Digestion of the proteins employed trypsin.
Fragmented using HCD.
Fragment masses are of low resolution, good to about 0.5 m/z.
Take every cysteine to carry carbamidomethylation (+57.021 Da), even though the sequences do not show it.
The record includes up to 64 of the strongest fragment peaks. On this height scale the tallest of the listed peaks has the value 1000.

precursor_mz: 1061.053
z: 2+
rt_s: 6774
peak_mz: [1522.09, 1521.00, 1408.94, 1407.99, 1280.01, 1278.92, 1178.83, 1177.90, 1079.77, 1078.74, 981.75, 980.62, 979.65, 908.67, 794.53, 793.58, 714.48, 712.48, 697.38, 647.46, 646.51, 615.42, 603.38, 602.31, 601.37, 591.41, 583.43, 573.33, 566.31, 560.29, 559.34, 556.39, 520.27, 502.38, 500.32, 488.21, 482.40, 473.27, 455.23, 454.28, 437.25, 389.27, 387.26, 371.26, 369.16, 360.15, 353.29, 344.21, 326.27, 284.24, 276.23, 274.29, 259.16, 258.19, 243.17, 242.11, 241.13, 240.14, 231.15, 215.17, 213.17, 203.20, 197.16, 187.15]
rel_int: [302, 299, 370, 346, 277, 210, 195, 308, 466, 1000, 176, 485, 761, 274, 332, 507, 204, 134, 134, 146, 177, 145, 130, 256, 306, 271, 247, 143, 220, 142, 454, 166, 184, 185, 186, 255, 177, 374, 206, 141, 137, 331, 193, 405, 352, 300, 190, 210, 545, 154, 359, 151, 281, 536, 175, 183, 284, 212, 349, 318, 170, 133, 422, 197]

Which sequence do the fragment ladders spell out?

Precursor neutral mass is 2120.091 Da (m/z 1061.053, charge state 2+).

Here is the y series, read from the C-terminus and starting from water plus a proton (19.018):
y2 276.23: +257.21 = a gap, perhaps A + W, or C(+57.02) + P, or E + K/Q, or R + T
y3 389.27: +113.04 = L/I
y4 502.38: +113.11 = L/I
y5 559.34: +56.96 = G
y6 646.51: +87.17 = S
y7 793.58: +147.07 = F
y8 908.67: +115.09 = D
y9 979.65: +70.98 = A
y10 1078.74: +99.09 = V
y11 1177.90: +99.16 = V
y12 1278.92: +101.02 = T
y13 1407.99: +129.07 = E
y14 1521.00: +113.01 = L/I
Difference between MH+ and the last y ion: 600.10 = residues not identified by this step

b-ion ladder, read starting at the N-terminus, from a single proton (1.007):
b2 215.17: +214.16 = a gap, perhaps D + V, or L/I + T
b3 344.21: +129.04 = E
b4 473.27: +129.06 = E
b5 601.37: +128.10 = K/Q
b6 714.48: +113.11 = L/I

Putting the steps together: <gap 214.16>EE(K/Q)LETVVADFSGLL<gap 257.21>. This is not a full sequence. Any L could be I.

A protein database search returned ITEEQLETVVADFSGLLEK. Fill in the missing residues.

IT weighs 214.132, for the gap of 214.16.
EK weighs 257.138, for the gap of 257.21.
Total: 2120.089 Da calculated, 2120.091 Da from the precursor.

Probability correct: 0.99
Marked peaks:
m/z 1078.74: y(10)
m/z 979.65: y(9)
m/z 326.27: b(3)-H2O
m/z 793.58: y(7)
m/z 980.62: y(9) 13C
m/z 1079.77: y(10) 13C
m/z 559.34: y(5)
m/z 197.16: b(2)-H2O
m/z 473.27: b(4)
m/z 1408.94: y(13) 13C
m/z 276.23: y(2)
m/z 1407.99: y(13)
m/z 794.53: y(7) 13C
m/z 389.27: y(3)
m/z 215.17: b(2)
m/z 1177.90: y(11)
m/z 601.37: b(5)
m/z 1522.09: y(14) 13C
m/z 1521.00: y(14)
m/z 908.67: y(8)
m/z 583.43: b(5)-H2O
m/z 344.21: b(3)
m/z 1278.92: y(12)
m/z 455.23: b(4)-H2O
m/z 714.48: b(6)
m/z 187.15: a(2)
m/z 1178.83: y(11) 13C
m/z 502.38: y(4)
m/z 646.51: y(6)
m/z 573.33: a(5)
m/z 560.29: y(5) 13C
m/z 697.38: b(6)-NH3